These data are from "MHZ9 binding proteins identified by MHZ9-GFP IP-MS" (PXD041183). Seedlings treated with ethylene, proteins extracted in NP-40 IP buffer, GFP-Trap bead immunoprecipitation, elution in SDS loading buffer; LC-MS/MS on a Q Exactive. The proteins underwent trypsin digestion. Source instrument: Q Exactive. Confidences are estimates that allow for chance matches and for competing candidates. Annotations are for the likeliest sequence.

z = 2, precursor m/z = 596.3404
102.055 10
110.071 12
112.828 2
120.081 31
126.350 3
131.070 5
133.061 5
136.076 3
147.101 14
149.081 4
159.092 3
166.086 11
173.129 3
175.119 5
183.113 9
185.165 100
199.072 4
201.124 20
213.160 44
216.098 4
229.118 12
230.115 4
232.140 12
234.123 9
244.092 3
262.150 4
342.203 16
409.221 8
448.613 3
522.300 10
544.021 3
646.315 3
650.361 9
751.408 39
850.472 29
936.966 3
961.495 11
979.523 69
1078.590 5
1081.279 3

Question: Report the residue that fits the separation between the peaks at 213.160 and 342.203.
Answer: The two peaks differ by 129.043; this matches glutamate (E), residue mass 129.043.

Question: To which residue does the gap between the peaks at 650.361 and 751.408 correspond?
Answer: The interval measures 101.047 and matches threonine (T), residue mass 101.048.

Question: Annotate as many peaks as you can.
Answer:
m/z 102.055: Imm-E
m/z 120.081: Imm-F
m/z 173.129: VT-CO internal
m/z 175.119: y1
m/z 183.113: VT-H2O internal
m/z 185.165: a2
m/z 201.124: VT internal
m/z 213.160: b2
m/z 229.118: VE internal
m/z 230.115: TQ internal
m/z 262.150: y2
m/z 342.203: b3
m/z 409.221: y3
m/z 522.300: y4
m/z 650.361: y5
m/z 751.408: y6
m/z 850.472: y7
m/z 979.523: y8
m/z 1078.590: y9

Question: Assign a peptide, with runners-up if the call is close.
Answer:
- LVEVTQLFSR: 0.99

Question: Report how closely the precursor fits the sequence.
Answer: m/z calculated: 596.3402. Resulting error: +0.3 ppm.